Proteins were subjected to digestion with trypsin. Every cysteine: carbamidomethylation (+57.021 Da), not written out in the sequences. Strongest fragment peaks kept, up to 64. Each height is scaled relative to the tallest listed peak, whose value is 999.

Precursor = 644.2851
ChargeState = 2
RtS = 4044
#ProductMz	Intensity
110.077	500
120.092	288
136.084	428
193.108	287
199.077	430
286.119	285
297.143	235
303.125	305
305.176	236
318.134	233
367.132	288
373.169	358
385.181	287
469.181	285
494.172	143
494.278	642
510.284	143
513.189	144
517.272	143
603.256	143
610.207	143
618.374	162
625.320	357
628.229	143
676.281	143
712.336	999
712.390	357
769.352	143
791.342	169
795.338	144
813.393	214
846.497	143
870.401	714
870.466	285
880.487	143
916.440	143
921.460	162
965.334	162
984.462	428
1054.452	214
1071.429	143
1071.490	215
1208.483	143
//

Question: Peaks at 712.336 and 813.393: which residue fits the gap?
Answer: The spacing comes out at 101.057. That corresponds to threonine (T), residue mass 101.048.

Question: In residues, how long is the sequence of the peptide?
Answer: It has 12 residues.

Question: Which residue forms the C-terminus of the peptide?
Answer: It is arginine (R).

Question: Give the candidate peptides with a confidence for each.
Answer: DTSNGTSMTAFR - confident, 99%

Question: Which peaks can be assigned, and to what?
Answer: y4 494.278, y5 625.320, y6 712.336, y7 813.393, y8 870.401, y9 984.462, y10 1071.490, y10-NH3 1054.452

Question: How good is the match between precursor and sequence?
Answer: m/z calculated: 644.2853. Resulting error: -0.4 ppm.

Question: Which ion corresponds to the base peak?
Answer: m/z 712.336: y6, the last 6 residues (SMTAFR), charge 1+.